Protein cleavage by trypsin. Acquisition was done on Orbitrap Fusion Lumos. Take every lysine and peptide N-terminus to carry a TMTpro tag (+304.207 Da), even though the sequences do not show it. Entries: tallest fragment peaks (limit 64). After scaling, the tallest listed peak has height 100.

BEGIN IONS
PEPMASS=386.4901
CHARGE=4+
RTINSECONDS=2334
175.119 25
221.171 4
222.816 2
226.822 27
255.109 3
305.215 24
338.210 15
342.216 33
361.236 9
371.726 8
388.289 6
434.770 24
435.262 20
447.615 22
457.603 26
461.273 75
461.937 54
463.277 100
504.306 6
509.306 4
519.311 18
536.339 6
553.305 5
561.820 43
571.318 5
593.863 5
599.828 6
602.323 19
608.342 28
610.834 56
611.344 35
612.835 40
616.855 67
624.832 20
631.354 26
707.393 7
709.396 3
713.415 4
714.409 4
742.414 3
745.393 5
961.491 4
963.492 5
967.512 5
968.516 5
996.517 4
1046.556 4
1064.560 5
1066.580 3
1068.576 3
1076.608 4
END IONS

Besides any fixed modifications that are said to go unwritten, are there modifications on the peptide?
No, none.

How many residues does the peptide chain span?
The peptide is 7 residues long.

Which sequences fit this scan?
VDRFNKR (prob. 0.90)

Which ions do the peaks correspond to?
y1 175.12
y3^2 361.24
y4^2 434.77
y5^3 342.22
b2 519.31
b3^2 338.21
y5-17^2 504.31
y6-17^2 561.82
intact tag 305.22

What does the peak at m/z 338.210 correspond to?
The signal at m/z 338.210 is annotated b3^2: the first 3 residues (VDR), charge 2+.

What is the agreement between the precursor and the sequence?
m/z calculated: 386.4895. Resulting error: +1.7 ppm.

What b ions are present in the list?
b2 and b3.